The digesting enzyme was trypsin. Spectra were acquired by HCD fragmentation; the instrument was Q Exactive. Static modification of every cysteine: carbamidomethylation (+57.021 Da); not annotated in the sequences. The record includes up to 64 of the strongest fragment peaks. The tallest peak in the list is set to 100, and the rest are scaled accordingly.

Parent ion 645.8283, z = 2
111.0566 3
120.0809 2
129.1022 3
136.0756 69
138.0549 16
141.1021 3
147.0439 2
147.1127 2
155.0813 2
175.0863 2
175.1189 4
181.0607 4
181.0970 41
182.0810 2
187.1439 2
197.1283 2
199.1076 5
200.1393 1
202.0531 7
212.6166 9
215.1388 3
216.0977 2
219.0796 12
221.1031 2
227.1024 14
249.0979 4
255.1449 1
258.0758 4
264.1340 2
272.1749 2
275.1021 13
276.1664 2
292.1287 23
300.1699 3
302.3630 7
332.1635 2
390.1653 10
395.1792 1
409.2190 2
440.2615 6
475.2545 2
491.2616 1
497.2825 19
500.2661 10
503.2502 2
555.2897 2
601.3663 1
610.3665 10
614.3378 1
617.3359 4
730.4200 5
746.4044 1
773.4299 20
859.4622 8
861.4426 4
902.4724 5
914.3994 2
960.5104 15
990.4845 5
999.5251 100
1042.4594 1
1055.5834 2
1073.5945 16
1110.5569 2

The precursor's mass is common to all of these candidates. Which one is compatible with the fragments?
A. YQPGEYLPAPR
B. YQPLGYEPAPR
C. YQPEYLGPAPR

C
b and y ions matched in the spectrum: 7 for A, 7 for B and 10 for C.

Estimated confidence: 0.99
Ion assignments:
136.0756	Y immonium
155.0813	int GP
175.1189	y1
199.1076	int PE-CO
227.1024	int PE
255.1449	y2-NH3
264.1340	a2
272.1749	y2
275.1021	b2-NH3
292.1287	b2
390.1653	int PEY
440.2615	y4
491.2616	y9-H2O^2+
497.2825	y5
500.2661	y9^2+
503.2502	int PEYL
555.2897	y10-H2O^2+
610.3665	y6
773.4299	y7
902.4724	y8
999.5251	y9
1110.5569	y10-NH3